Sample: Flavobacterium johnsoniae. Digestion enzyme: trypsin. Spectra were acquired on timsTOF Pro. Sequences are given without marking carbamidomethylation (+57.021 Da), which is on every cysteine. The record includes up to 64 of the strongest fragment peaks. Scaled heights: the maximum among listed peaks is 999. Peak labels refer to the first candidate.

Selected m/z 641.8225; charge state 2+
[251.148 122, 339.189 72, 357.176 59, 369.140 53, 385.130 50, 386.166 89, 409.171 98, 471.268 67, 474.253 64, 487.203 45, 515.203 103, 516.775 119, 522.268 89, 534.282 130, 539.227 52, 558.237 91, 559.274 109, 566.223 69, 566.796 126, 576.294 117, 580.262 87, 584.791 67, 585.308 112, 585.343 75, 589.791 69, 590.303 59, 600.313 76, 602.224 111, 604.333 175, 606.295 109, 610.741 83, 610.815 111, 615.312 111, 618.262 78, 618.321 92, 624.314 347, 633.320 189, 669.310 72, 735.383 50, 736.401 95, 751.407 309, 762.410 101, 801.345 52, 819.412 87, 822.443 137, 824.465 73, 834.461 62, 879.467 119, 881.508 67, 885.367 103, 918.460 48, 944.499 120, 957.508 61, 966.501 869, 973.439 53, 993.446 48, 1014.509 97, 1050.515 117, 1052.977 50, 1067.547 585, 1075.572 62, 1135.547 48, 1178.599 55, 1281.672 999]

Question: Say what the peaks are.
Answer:
| m/z | ion |
|---|---|
| 966.501 | y9 |
| 1067.547 | y10 |
| 751.407 | y6 |
| 633.320 | precursor-NH3++ |
| 604.333 | y5 |
| 822.443 | y7 |
| 534.282 | y10++ |
| 879.467 | y8 |
| 576.294 | y11-NH3++ |
| 1050.515 | y10-NH3 |
| 515.203 | b6-NH3 |
| 386.166 | b4-H2O |
| 584.791 | y11++ |

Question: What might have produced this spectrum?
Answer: NTTSGAFNITTR [high, 99%]

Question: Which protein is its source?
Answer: Iron complex outermembrane recepter protein (SAMN05444388_113106, A0A1M5UDH3), residues 221 to 232 (shared; other genes: 1).

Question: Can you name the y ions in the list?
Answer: y5, y6, y7, y8, y9, y10 and y11.

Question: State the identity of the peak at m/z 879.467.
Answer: m/z: 879.467 | Ion: y8 | Description: the last 8 residues (GAFNITTR), charge 1+

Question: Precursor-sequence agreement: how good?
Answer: With a calculated m/z of 641.8229, the error comes to -0.7 ppm.